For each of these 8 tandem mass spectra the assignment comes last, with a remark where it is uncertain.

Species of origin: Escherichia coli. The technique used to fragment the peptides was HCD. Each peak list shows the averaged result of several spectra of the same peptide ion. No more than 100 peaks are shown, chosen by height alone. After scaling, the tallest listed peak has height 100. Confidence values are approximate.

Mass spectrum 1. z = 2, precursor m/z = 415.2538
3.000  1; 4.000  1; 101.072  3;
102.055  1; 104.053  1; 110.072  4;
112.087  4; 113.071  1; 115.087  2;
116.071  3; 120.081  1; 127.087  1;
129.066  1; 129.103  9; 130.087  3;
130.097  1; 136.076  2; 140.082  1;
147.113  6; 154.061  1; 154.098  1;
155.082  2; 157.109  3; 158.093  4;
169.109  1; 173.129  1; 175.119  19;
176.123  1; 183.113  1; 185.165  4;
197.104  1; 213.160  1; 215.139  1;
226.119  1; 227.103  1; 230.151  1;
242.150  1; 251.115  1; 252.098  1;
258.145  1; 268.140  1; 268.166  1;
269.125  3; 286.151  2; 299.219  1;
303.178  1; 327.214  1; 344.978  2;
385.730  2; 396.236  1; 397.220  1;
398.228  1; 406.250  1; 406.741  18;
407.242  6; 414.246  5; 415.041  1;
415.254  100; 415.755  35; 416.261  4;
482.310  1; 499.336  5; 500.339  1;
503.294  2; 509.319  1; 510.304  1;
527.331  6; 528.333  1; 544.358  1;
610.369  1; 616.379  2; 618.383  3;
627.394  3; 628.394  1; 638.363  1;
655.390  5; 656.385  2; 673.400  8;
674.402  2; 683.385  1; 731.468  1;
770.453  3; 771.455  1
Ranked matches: {"RGLSIQR": 0.99}
Intensity explained: 76%
Peak assignments:
* 101.07 = Q immonium
* 112.09 = R-NH3 immonium
* 157.11 = y1-H2O
* 158.09 = y1-NH3
* 175.12 = y1
* 176.12 = y1+i
* 197.10 = b2-NH3
* 242.15 = int IQ
* 258.15 = int GLS
* 286.15 = y2-NH3
* 299.22 = a3
* 303.18 = y2
* 327.21 = b3
* 396.24 = b4-H2O
* 397.22 = b4-NH3
* 398.23 = b4-NH3+i
* 406.25 = parent-H2O^2
* 406.74 = parent-NH3^2
* 407.24 = parent-NH3^2+i
* 415.25 = parent^2
* 415.76 = parent^2+i
* 416.26 = parent^2+2i
* 499.34 = a5
* 500.34 = a5+i
* 503.29 = y4
* 509.32 = b5-H2O
* 510.30 = b5-NH3
* 527.33 = b5
* 528.33 = b5+i
* 616.38 = y5
* 627.39 = a6
* 628.39 = a6+i
* 638.36 = b6-NH3
* 655.39 = b6
* 656.39 = b6+i
* 673.40 = y6
* 674.40 = y6+i

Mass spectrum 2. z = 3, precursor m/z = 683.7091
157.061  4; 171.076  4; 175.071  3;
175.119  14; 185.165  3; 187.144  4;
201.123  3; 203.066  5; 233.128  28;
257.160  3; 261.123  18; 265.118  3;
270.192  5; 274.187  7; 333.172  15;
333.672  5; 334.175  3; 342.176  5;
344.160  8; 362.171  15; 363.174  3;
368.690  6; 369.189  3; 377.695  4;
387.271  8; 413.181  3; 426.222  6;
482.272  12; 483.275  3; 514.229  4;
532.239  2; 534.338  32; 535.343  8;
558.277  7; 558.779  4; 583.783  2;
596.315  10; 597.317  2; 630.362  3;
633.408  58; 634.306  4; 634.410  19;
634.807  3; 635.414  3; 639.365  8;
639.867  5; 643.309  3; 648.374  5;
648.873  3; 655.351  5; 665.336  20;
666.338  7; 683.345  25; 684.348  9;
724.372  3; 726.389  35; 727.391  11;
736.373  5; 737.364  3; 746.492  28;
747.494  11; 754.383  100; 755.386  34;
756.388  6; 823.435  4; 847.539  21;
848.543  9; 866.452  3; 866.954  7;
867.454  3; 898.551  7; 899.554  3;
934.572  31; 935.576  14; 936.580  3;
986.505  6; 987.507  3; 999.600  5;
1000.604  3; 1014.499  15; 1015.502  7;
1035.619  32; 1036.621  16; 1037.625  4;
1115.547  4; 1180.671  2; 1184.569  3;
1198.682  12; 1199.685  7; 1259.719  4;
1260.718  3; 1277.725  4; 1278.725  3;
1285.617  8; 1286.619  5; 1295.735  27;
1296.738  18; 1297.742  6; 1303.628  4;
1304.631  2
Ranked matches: {"RLPDNSAPYTSTIVFLVR": 0.99}
Intensity explained: 87%
Peak assignments:
* 175.12 = y1
* 233.13 = b4-NH3^2
* 257.16 = y2-NH3
* 261.12 = int PY
* 265.12 = int YT
* 270.19 = b2
* 274.19 = y2
* 333.17 = b6-H2O^2
* 333.67 = b6-H2O^2+i
* 334.18 = b6-H2O^2+2i
* 342.18 = b6^2
* 344.16 = int PYT-H2O
* 362.17 = int PYT
* 363.17 = int PYT+i
* 368.69 = b7-H2O^2
* 369.19 = b7-H2O^2+i
* 377.70 = b7^2
* 387.27 = y3
* 426.22 = b8^2
* 482.27 = b4
* 483.28 = b4+i
* 534.34 = y4
* 535.34 = y4+i
* 558.28 = b10^2
* 558.78 = b10^2+i
* 596.32 = b5
* 597.32 = b5+i
* 633.41 = y5
* 634.41 = y5+i
* 635.41 = y5+2i
* 639.37 = y11-H2O^2
* 639.87 = y11-H2O^2+i
* 643.31 = b12-H2O^2
* 648.37 = y11^2
* 648.87 = y11^2+i
* 665.34 = b6-H2O
* 666.34 = b6-H2O+i
* 726.39 = a7
* 727.39 = a7+i
* 736.37 = b7-H2O
* 737.36 = b7-NH3
* 746.49 = y6
* 747.49 = y6+i
* 754.38 = b7
* 755.39 = b7+i
* 756.39 = b7+2i
* 847.54 = y7
* 848.54 = y7+i
* 934.57 = y8
* 935.58 = y8+i
* 936.58 = y8+2i
* 986.51 = a9
* 987.51 = a9+i
* 1014.50 = b9
* 1015.50 = b9+i
* 1035.62 = y9
* 1036.62 = y9+i
* 1037.63 = y9+2i
* 1115.55 = b10
* 1180.67 = y10-H2O
* 1184.57 = b11-H2O
* 1198.68 = y10
* 1199.69 = y10+i
* 1277.73 = y11-H2O
* 1278.73 = y11-H2O+i
* 1285.62 = b12-H2O
* 1286.62 = b12-H2O+i
* 1295.74 = y11
* 1296.74 = y11+i
* 1297.74 = y11+2i
* 1303.63 = b12
* 1304.63 = b12+i

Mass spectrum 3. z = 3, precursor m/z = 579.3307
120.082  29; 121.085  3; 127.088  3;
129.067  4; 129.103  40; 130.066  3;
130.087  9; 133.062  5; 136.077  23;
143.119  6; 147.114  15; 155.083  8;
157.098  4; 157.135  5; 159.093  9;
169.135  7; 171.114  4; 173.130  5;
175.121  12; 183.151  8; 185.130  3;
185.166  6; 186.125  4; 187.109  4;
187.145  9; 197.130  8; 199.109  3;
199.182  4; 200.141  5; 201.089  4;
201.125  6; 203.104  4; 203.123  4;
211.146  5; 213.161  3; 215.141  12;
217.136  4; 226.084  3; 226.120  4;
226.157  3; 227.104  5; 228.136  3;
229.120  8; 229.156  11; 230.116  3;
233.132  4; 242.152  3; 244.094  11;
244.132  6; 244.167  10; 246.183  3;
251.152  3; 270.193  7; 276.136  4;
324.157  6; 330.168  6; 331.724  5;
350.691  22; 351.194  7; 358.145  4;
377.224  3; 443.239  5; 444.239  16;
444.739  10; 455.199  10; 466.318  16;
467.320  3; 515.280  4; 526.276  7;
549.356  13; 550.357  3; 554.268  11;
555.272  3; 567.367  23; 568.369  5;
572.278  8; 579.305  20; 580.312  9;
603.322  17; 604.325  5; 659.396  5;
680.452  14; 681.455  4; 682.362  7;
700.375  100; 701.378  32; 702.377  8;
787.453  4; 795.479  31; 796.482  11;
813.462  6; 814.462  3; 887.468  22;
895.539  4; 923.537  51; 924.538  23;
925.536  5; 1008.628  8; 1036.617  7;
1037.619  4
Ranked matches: {"RIPVTLDQIPPEMVK": 0.99}
Intensity explained: 69%
Peak assignments:
* 127.09 = b2-NH3^2
* 129.10 = y1-H2O
* 130.09 = y1-NH3
* 147.11 = y1
* 169.14 = int PV-CO
* 173.13 = int VT-CO
* 175.12 = b3-H2O^2
* 183.15 = int IP-CO
* 187.15 = int TL-CO
* 197.13 = int PV
* 199.11 = int PE-CO
* 201.13 = int VT
* 211.15 = int IP
* 215.14 = int TL
* 227.10 = int PE
* 229.12 = int LD
* 229.16 = y2-NH3
* 242.15 = int QI
* 244.09 = int DQ
* 246.18 = y2
* 270.19 = b2
* 324.16 = int PPE
* 330.17 = int TLD
* 331.72 = b6-H2O^2
* 350.69 = y6^2
* 351.19 = y6^2+i
* 358.15 = int PEM
* 377.22 = y3
* 455.20 = int PPEM
* 466.32 = b4
* 467.32 = b4+i
* 549.36 = b5-H2O
* 550.36 = b5-H2O+i
* 554.27 = int PPEMV
* 555.27 = int PPEMV+i
* 567.37 = b5
* 568.37 = b5+i
* 603.32 = y5
* 604.33 = y5+i
* 680.45 = b6
* 681.46 = b6+i
* 682.36 = y6-H2O
* 700.38 = y6
* 701.38 = y6+i
* 702.38 = y6+2i
* 795.48 = b7
* 796.48 = b7+i
* 813.46 = y7
* 814.46 = y7+i
* 895.54 = a8
* 923.54 = b8
* 924.54 = b8+i
* 925.54 = b8+2i
* 1008.63 = a9
* 1036.62 = b9
* 1037.62 = b9+i

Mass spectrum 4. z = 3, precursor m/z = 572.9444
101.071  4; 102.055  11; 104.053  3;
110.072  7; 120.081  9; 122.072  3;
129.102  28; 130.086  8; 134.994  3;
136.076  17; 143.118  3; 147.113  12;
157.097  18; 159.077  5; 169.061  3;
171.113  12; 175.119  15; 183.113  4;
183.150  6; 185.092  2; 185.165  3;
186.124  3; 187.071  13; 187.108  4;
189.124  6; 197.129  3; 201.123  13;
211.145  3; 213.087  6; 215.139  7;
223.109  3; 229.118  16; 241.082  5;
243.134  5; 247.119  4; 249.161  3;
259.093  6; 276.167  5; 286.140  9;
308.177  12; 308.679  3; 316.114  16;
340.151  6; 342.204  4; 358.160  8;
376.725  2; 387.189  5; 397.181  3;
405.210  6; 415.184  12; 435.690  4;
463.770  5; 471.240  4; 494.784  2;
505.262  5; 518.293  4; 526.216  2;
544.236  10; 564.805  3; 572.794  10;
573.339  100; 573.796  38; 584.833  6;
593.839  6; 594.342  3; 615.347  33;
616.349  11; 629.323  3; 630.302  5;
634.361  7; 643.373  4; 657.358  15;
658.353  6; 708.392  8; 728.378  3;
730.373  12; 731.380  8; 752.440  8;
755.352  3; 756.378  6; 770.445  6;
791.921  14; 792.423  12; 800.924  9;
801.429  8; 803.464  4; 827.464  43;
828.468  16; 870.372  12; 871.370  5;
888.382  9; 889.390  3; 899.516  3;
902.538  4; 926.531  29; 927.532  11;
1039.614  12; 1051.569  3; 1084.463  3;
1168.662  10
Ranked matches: {"(ac)-SERFPNDVDPIETR": 0.99}
Intensity explained: 20%
Peak assignments:
* 102.06 = a1
* 120.08 = F immonium
* 175.12 = y1
* 241.08 = b2-H2O
* 259.09 = b2
* 276.17 = y2
* 308.18 = y5^2
* 308.68 = y5^2+i
* 397.18 = b3-H2O
* 405.21 = y3
* 435.69 = b7-H2O^2
* 518.29 = y4
* 615.35 = y5
* 616.35 = y5+i
* 730.37 = y6
* 731.38 = y6+i
* 755.35 = b6-H2O
* 870.37 = b7-H2O
* 871.37 = b7-H2O+i
* 888.38 = b7
* 889.39 = b7+i
* 1084.46 = b9-H2O

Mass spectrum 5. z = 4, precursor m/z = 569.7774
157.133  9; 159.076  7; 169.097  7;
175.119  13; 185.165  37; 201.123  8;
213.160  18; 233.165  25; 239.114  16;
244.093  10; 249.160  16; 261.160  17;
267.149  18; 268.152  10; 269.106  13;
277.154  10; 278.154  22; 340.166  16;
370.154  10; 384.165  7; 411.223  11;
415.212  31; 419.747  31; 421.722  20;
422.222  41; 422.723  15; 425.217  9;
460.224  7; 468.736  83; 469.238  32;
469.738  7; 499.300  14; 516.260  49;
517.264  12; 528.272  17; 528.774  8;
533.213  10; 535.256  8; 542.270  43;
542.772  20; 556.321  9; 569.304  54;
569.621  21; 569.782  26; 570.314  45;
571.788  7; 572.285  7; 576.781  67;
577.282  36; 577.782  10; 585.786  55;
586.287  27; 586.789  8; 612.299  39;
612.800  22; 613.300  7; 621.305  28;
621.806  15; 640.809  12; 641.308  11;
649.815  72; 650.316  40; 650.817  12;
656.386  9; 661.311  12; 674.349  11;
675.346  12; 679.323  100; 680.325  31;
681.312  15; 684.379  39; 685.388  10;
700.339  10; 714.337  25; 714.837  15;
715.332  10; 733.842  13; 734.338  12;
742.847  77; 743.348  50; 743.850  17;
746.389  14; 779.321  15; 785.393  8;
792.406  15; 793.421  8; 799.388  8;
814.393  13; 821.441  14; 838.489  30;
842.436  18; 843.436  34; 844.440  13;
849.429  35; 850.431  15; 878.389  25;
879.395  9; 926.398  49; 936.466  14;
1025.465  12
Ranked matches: {"RQTLGQHDFSAGEGLYTHMK": 0.99}
Intensity explained: 67%
Peak assignments:
* 159.08 = int SA
* 239.11 = int TH
* 244.09 = int GEG
* 249.16 = int LY-CO
* 269.11 = int HM
* 277.15 = int LY
* 278.15 = y2
* 340.17 = y5^2
* 370.15 = int THM
* 411.22 = b7^2
* 415.21 = y3
* 425.22 = y7^2
* 460.22 = b8-NH3^2
* 468.74 = b8^2
* 469.24 = b8^2+i
* 469.74 = b8^2+2i
* 499.30 = b4
* 516.26 = y4
* 517.26 = y4+i
* 533.21 = int YTHM
* 542.27 = b9^2
* 542.77 = b9^2+i
* 556.32 = b5
* 569.78 = parent^4
* 576.78 = b10-H2O^2
* 577.28 = b10-H2O^2+i
* 577.78 = b10-H2O^2+2i
* 585.79 = b10^2
* 586.29 = b10^2+i
* 586.79 = b10^2+2i
* 612.30 = b11-H2O^2
* 612.80 = b11-H2O^2+i
* 613.30 = b11-H2O^2+2i
* 621.31 = b11^2
* 621.81 = b11^2+i
* 640.81 = b12-H2O^2
* 641.31 = b12-H2O^2+i
* 649.82 = b12^2
* 650.32 = b12^2+i
* 650.82 = b12^2+2i
* 656.39 = a6
* 661.31 = y5-H2O
* 679.32 = y5
* 680.33 = y5+i
* 684.38 = b6
* 685.39 = b6+i
* 714.34 = b13^2
* 714.84 = b13^2+i
* 715.33 = b13^2+2i
* 733.84 = b14-H2O^2
* 734.34 = b14-H2O^2+i
* 742.85 = b14^2
* 743.35 = b14^2+i
* 743.85 = b14^2+2i
* 792.41 = y6
* 793.42 = y6+i
* 799.39 = b15^2
* 821.44 = b7
* 849.43 = y7
* 850.43 = y7+i
* 936.47 = b8

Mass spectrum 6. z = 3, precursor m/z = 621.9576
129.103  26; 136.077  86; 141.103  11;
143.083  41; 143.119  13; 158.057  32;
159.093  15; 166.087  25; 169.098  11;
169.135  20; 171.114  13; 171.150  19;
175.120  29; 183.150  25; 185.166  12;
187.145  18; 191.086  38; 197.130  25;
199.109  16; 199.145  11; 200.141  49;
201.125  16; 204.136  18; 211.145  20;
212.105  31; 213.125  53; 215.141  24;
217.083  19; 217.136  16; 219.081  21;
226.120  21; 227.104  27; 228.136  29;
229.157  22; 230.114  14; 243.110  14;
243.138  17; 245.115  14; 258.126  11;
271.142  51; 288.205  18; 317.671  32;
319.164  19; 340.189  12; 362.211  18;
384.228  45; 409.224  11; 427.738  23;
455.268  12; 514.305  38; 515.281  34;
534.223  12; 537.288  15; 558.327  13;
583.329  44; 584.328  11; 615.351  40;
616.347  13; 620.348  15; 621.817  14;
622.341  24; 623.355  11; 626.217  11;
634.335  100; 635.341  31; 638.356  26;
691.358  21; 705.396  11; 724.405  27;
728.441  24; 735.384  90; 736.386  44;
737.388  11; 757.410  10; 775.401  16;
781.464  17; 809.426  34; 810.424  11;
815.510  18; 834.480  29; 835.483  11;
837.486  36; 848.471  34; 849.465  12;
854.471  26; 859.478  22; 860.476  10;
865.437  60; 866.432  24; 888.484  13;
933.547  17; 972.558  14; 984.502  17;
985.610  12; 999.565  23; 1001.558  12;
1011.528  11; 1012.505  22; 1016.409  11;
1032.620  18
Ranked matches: {"SMEDYINYITPQFSR": 0.99}
Intensity explained: 24%
Peak assignments:
* 136.08 = Y immonium
* 175.12 = y1
* 191.09 = a2
* 219.08 = b2
* 317.67 = y5^2
* 409.22 = y3
* 626.22 = b5
* 634.34 = y5
* 635.34 = y5+i
* 735.38 = y6
* 736.39 = y6+i
* 737.39 = y6+2i
* 848.47 = y7
* 849.47 = y7+i
* 1011.53 = y8
* 1016.41 = b8

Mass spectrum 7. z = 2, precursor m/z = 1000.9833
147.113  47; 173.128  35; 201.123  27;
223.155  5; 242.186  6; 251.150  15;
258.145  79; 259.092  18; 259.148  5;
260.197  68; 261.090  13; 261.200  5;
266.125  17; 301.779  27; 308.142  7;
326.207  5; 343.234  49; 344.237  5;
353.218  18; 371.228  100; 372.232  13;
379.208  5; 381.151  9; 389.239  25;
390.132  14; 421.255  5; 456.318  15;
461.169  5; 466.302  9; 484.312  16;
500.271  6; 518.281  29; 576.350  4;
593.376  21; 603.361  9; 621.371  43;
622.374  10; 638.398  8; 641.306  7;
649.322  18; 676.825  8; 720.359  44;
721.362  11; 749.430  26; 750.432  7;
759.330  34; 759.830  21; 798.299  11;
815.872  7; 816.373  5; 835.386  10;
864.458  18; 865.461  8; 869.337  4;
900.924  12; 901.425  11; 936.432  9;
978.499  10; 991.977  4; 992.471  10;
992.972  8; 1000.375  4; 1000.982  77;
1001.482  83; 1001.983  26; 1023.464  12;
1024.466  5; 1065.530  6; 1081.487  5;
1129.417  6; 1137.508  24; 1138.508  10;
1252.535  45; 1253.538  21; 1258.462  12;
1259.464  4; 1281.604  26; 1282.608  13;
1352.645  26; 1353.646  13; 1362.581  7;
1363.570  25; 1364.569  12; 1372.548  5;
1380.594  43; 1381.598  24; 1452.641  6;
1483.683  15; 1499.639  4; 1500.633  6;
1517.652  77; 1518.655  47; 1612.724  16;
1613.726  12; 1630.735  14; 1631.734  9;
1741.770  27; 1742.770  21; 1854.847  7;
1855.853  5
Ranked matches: {"SIGLIHQDNSTDAMEEIK": 0.99}
Intensity explained: 94%
Peak assignments:
* 147.11 = y1
* 173.13 = a2
* 201.12 = b2
* 223.16 = int IH-CO
* 242.19 = y2-H2O
* 251.15 = int IH
* 258.15 = b3
* 259.09 = int EE
* 259.15 = b3+i
* 260.20 = y2
* 261.09 = int ME
* 261.20 = y2+i
* 266.13 = int HQ
* 343.23 = a4
* 344.24 = a4+i
* 353.22 = b4-H2O
* 371.23 = b4
* 372.23 = b4+i
* 379.21 = int IHQ
* 381.15 = int HQD
* 389.24 = y3
* 390.13 = int MEE
* 421.26 = int GLIH
* 456.32 = a5
* 461.17 = int AMEE
* 466.30 = b5-H2O
* 484.31 = b5
* 500.27 = y4-H2O
* 518.28 = y4
* 593.38 = a6
* 603.36 = b6-H2O
* 621.37 = b6
* 622.37 = b6+i
* 641.31 = b12^2
* 649.32 = y5
* 676.83 = b13^2
* 720.36 = y6
* 721.36 = y6+i
* 749.43 = b7
* 750.43 = b7+i
* 759.33 = y13^2
* 759.83 = y13^2+i
* 815.87 = y14^2
* 816.37 = y14^2+i
* 835.39 = y7
* 864.46 = b8
* 865.46 = b8+i
* 900.92 = y16^2
* 901.43 = y16^2+i
* 936.43 = y8
* 978.50 = b9
* 991.98 = parent-H2O^2
* 992.47 = parent-NH3^2
* 992.97 = parent-NH3^2+i
* 1000.98 = parent^2
* 1001.48 = parent^2+i
* 1001.98 = parent^2+2i
* 1023.46 = y9
* 1024.47 = y9+i
* 1065.53 = b10
* 1137.51 = y10
* 1138.51 = y10+i
* 1252.54 = y11
* 1253.54 = y11+i
* 1281.60 = b12
* 1282.61 = b12+i
* 1352.65 = b13
* 1353.65 = b13+i
* 1362.58 = y12-H2O
* 1363.57 = y12-NH3
* 1364.57 = y12-NH3+i
* 1380.59 = y12
* 1381.60 = y12+i
* 1483.68 = b14
* 1499.64 = y13-H2O
* 1500.63 = y13-NH3
* 1517.65 = y13
* 1518.66 = y13+i
* 1612.72 = b15
* 1613.73 = b15+i
* 1630.74 = y14
* 1631.73 = y14+i
* 1741.77 = b16
* 1742.77 = b16+i
* 1854.85 = b17
* 1855.85 = b17+i

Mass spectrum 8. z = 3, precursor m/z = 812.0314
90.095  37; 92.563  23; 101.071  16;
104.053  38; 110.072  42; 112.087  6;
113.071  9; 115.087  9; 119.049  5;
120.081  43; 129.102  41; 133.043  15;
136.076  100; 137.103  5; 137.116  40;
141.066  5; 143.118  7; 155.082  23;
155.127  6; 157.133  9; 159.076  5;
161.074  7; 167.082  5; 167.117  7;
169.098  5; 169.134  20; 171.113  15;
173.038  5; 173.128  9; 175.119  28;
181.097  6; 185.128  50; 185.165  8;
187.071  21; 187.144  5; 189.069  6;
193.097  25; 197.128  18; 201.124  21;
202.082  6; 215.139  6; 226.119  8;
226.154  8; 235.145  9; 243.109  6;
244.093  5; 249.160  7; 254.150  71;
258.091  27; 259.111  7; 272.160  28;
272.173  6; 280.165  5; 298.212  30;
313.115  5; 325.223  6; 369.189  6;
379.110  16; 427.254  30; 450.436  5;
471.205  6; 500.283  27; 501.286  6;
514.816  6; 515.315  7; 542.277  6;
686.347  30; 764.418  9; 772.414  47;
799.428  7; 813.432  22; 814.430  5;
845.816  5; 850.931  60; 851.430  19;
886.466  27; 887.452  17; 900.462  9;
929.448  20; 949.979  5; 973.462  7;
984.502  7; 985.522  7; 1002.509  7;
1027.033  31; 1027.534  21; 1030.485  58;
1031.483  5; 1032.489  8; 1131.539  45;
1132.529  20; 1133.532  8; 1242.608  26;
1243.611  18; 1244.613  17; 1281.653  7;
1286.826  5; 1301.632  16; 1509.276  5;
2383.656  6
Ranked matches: {"SNQNTC(cam)IN(deam)QMPC(cam)VSLGEPVER": 0.40, "SNQN(deam)TC(cam)INQMPC(cam)VSLGEPVER": 0.40, "SN(deam)QNTC(cam)INQMPC(cam)VSLGEPVER": 0.10}
Positional isomers that this scan does not fully resolve.
Peak assignments (best match):
* 101.07 = Q immonium
* 104.05 = M immonium
* 112.09 = R-NH3 immonium
* 133.04 = C(cam) immonium
* 175.12 = y1
* 202.08 = b2
* 313.12 = b3-NH3
* 500.28 = y4
* 501.29 = y4+i
* 686.35 = y6
* 799.43 = y7
* 886.47 = y8
* 985.52 = y9
* 1242.61 = y11
* 1243.61 = y11+i
* 1244.61 = y11+2i